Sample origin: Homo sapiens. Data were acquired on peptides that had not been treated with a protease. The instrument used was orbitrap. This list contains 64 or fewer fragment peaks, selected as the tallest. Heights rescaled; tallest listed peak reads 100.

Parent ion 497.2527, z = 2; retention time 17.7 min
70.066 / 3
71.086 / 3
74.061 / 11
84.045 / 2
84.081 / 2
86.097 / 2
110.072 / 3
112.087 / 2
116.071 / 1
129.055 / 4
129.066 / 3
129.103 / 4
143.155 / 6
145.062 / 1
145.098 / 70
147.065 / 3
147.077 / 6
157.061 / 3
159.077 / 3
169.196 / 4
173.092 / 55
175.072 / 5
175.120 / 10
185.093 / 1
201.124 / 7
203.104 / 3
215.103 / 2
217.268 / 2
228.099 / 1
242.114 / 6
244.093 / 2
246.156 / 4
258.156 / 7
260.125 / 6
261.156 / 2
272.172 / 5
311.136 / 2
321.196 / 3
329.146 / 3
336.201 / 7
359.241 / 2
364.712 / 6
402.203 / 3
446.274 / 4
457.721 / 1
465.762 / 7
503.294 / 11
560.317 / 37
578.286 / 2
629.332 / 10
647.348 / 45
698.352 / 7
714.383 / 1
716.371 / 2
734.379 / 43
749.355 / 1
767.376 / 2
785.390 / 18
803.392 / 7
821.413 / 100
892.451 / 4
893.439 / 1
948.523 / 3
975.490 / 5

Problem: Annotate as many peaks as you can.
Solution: 821.413 -> y9+, 145.098 -> a2+, 173.092 -> b2+, 647.348 -> y7+, 734.379 -> y8+, 560.317 -> y6+, 74.061 -> a1+, 503.294 -> y5+, 629.332 -> y7-H2O+, 175.120 -> y1+, 201.124 -> internal SI, 260.125 -> b3+, 242.114 -> b3-H2O+, 147.077 -> internal SS-CO, 175.072 -> internal SS, 446.274 -> y4+, 892.451 -> y10+, 246.156 -> y2+, 157.061 -> internal SS-H2O, 159.077 -> internal AS, 402.203 -> y9-H2O++, 329.146 -> b4-H2O+, 716.371 -> y8-H2O+, 86.097 -> Imm-L/I, 359.241 -> y3+, 112.087 -> Imm-R-NH3, 145.062 -> internal SG

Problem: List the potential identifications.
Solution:
  TASSSGGSIAR (99%)

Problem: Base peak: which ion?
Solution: m/z 821.413 = y9+; the last 9 residues (SSSGGSIAR), charge 1+.

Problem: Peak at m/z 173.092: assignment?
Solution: The ion b2+ gives the peak at m/z 173.092; it corresponds to the first 2 residues (TA), charge 1+.